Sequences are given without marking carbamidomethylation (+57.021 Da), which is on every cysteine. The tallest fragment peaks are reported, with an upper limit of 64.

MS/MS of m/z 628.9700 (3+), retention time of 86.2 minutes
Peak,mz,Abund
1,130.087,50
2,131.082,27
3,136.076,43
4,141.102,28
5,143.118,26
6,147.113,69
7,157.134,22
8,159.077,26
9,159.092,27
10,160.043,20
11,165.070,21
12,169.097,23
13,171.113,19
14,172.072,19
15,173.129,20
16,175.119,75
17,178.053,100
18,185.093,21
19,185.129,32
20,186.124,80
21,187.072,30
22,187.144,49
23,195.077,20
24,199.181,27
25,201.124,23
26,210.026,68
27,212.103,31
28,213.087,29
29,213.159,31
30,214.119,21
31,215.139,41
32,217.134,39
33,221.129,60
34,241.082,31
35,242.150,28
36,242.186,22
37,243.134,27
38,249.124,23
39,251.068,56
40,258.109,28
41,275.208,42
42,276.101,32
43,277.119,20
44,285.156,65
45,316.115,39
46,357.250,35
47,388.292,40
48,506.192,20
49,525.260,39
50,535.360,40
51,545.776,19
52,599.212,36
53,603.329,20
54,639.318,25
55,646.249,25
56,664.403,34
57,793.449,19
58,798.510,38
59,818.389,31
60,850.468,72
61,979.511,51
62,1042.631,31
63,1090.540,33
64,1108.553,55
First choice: GTM[Oxidation]QETIEEGEEFLKK
Estimated confidence: secure
Also possible: none found
Mods: oxidation on M3
Calculated monoisotopic mass: 1883.8823 Da
Error: +3.1 ppm
Bond coverage: 10 of 15
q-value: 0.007
Identified fragments: 147.11 = y1 | 275.21 = y2 | 388.29 = y3 | 535.36 = y4 | 664.40 = y5 | 793.45 = y6 | 850.47 = y7 | 979.51 = y8 | 1108.55 = y9 | 159.08 = b2 | 130.09 = y1-NH3 | 1090.54 = y9-H2O | 545.78 = y9-H2O²⁺ | 646.25 = b6-H2O | 131.08 = a2 | 316.12 = int. EEG | 506.19 = int. TM[Oxidation]QE

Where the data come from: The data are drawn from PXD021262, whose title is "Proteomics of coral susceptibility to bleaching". The sample: organism: Montipora capitata; material: coral tissue and skeletal matrix. Digestion of the proteins employed trypsin. The instrument in this experiment was Q Exactive; ions were fragmented by HCD.